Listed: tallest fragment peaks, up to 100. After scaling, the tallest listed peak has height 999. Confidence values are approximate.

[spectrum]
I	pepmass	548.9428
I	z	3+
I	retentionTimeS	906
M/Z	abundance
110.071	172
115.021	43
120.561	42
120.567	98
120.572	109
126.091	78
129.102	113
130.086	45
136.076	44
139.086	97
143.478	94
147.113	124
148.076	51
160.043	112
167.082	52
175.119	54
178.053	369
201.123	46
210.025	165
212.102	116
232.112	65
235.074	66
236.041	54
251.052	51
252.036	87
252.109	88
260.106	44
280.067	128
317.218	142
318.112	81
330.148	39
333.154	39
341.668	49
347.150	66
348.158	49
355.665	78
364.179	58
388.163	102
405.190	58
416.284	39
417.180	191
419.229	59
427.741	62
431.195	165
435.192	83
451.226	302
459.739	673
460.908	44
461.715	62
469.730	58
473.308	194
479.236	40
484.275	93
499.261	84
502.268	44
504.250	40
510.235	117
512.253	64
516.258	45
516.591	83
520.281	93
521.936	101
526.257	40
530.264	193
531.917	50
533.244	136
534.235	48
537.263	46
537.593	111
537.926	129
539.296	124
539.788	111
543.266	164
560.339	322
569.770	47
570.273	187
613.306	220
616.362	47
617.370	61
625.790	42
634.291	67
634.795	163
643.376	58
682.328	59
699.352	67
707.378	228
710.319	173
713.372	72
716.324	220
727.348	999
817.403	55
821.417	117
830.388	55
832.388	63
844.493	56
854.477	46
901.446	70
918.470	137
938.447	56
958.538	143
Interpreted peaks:
y1: 147.113
y2: 317.218
y3: 416.284
y4: 473.308
y5: 560.339
y6: 707.378
y7: 821.417
y8: 918.470
y8 2+: 459.739
b4: 499.261
b5: 613.306
b6: 727.348
b6 2+: 364.179
b8: 938.447
b8 2+: 469.730
y1-H2O: 129.102
y1-NH3: 130.086
y6-CH4SO: 643.376
y8-CH4SO: 854.477
y8-NH3: 901.446
y8-CH4SO 2+: 427.741
y8-NH3 2+: 451.226
b6-NH3: 710.319
b6-NH3 2+: 355.665
b9-H2O 2+: 534.235
a6: 699.352
parent-NH3 3+: 543.266
immonium K(ac)-NH3: 126.091
Peptide: IRNDNNPNM[Oxidation]SGVK[Acetyl]K - 90%
Mods: oxidation on M9 and acetylation on K13 | Chemical formula: C66H113N23O24S | Mass error: +1.0 ppm | Intensity explained: 43% | Backbone bonds with an ion: 10 of 13 | Protein match: Chromosome condensation protein dpy-27 (dpy-27, P48996) | Location: 771-784 | Organism: Caenorhabditis elegans | Observed mass: 1643.807 Da | Stretches of unproven order: I1-D4

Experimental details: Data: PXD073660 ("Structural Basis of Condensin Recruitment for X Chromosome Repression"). Sample organism: Caenorhabditis elegans. Sample details: treatment: BS3 cross-linking; dose: 0.5 mM BS3; extract: in-gel trypsin digest of cross-linked bands. The proteins underwent trypsin digestion. MS/MS acquired on Orbitrap Ascend.